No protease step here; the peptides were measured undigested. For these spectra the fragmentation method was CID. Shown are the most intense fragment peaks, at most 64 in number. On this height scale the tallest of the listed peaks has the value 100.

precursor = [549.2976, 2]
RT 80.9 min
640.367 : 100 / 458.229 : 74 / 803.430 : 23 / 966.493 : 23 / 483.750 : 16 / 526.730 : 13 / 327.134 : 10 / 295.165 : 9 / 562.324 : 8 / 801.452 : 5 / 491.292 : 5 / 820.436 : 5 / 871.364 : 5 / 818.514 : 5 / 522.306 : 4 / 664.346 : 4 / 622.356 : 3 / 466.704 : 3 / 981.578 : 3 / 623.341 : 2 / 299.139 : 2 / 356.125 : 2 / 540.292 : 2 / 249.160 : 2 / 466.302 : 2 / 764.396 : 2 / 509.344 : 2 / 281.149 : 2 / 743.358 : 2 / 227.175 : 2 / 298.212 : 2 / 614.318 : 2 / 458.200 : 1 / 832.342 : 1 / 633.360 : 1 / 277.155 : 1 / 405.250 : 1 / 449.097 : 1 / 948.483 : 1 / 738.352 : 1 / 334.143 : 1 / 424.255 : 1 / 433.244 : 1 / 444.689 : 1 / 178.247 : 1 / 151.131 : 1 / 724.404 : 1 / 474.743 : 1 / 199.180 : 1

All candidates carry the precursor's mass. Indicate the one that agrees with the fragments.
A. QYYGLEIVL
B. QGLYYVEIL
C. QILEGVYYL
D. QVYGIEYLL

C, which is QILEGVYYL. The counts of b and y ions that match are 1 for A, 1 for B, 7 for C and 1 for D.

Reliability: 0.99
Labelled peaks:
199.180: int(IL-CO)
227.175: int(IL)
277.155: y2-H2O
295.165: y2
299.139: int(YY-CO)
327.134: int(YY)
458.229: y3
540.292: parent-H2O++
614.318: y5
622.356: b6-H2O
623.341: b6-NH3
640.367: b6
743.358: y6
803.430: b7
948.483: b8-H2O
966.493: b8